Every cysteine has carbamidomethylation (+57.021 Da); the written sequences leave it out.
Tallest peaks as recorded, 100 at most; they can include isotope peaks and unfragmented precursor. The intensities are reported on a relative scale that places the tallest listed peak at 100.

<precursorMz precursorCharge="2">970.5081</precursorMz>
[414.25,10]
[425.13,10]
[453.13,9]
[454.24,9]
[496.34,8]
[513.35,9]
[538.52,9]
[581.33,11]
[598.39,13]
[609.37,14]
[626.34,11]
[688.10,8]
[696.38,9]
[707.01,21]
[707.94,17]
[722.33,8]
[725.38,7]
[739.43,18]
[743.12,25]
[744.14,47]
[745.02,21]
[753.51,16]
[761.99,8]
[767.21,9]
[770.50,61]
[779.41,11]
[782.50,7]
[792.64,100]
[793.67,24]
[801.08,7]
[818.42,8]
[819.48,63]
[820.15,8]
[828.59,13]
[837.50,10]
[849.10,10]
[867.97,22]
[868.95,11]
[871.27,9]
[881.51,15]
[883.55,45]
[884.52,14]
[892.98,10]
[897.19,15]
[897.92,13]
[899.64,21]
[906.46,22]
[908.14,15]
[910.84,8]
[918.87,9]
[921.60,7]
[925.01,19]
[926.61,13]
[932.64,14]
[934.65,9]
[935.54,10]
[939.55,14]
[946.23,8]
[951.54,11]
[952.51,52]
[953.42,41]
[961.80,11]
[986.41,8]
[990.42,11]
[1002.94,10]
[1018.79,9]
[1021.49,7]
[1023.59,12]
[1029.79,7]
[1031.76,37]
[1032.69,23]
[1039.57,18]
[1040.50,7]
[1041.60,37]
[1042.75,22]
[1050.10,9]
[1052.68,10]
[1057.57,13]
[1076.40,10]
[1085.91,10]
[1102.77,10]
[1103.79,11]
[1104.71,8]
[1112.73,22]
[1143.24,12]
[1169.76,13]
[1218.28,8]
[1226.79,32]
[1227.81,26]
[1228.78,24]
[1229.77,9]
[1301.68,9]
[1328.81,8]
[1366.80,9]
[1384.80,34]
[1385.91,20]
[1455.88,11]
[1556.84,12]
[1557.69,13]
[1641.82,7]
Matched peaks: 696.38 [b9-H2O]; 753.51 [b10-H2O]; 819.48 [y21-H2O++]; 828.59 [b11 or y21++]; 881.51 [b12-H2O]; 883.55 [y11]; 884.52 [y11 13C]; 899.64 [b12]; 961.80 [parent-H2O++]; 1039.57 [b14-H2O]; 1040.50 [b14-H2O 13C]; 1041.60 [y13]; 1042.75 [y13 13C]; 1057.57 [b14]; 1112.73 [y14]; 1169.76 [y15]; 1226.79 [y16]; 1227.81 [y16 13C]; 1366.80 [y18-H2O]; 1384.80 [y18]; 1385.91 [y18 13C]; 1455.88 [y19]; 1556.84 [y20]; 1557.69 [y20 13C]
Candidate: VAGGVTAGTGGAASPAAGLAAGAGK
ID confidence: 90%
Other candidates: nothing close
Precursor error: -5.5 ppm; Explained intensity: 30%; Bond coverage: 8 of 24; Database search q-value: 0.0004; Species: Chlamydomonas reinhardtii

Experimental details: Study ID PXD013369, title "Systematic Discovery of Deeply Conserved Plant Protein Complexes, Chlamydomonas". The sample was prepared from Chlamydomonas reinhardtii. Recorded for this sample: run type: fraction series; strain: UTEX 2337 (cell wall-less); material: whole cells; extract: nuclear extract (CelLytic PN kit); method: size exclusion fractionation (BioSep-SEC-s4000), Orbitrap Fusion; fraction: 34. enzyme=trypsin. Low-resolution MS/MS; allow 0.5 m/z on fragment masses.